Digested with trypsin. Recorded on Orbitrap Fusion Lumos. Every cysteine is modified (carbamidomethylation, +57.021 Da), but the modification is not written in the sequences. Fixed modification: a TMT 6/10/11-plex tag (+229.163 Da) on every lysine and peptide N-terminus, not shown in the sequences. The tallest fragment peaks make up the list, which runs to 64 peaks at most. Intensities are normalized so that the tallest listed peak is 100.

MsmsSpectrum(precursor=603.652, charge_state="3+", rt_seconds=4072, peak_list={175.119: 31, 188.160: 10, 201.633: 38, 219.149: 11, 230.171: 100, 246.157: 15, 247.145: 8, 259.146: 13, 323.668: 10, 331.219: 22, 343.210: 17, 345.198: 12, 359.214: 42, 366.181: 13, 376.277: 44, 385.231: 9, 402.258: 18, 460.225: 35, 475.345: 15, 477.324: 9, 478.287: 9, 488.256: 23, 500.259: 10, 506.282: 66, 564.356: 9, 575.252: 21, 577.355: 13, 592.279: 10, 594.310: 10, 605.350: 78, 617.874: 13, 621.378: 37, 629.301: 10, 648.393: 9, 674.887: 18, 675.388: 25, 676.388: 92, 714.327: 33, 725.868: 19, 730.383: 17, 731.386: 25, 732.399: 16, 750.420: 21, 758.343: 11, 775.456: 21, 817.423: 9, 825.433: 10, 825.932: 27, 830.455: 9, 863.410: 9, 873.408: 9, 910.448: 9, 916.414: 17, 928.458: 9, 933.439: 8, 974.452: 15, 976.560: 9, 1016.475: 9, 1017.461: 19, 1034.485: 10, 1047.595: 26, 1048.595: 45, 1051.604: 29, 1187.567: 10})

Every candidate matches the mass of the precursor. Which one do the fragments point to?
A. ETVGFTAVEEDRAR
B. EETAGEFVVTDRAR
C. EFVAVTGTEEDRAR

Option: C; peptide: EFVAVTGTEEDRAR.

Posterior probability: 99%
Annotated peaks: 230.171 -> tag ion | 676.388 -> b4+ | 605.350 -> b3+ | 506.282 -> b2+ | 359.214 -> b1+ | 201.633 -> y3++ | 175.119 -> y1+ | 331.219 -> a1+ | 775.456 -> b5+ | 1017.461 -> y9-NH3+ | 725.868 -> y13++ | 402.258 -> y3+ | 916.414 -> y8-NH3+ | 246.157 -> y2+ | 259.146 -> y4++ | 577.355 -> a3+ | 758.343 -> y6-NH3+ | 219.149 -> int. FV-CO | 323.668 -> y5++ | 500.259 -> y4-NH3+ | 629.301 -> y5-NH3+ | 1034.485 -> y9+ | 1187.567 -> y11-NH3+ | 385.231 -> y3-NH3+ | 1016.475 -> y9-H2O+ | 648.393 -> a4+ | 478.287 -> a2+ | 247.145 -> int. FV | 933.439 -> y8+
Likely also present: DDDRITLEGSTK, charge 3, m/z 603.33; its peaks: 376.277 -> y1+ | 460.225 -> b2+ | 477.324 -> y2+ | 564.356 -> y3+ | 575.252 -> b3+ | 621.378 -> y4+ | 750.420 -> y5+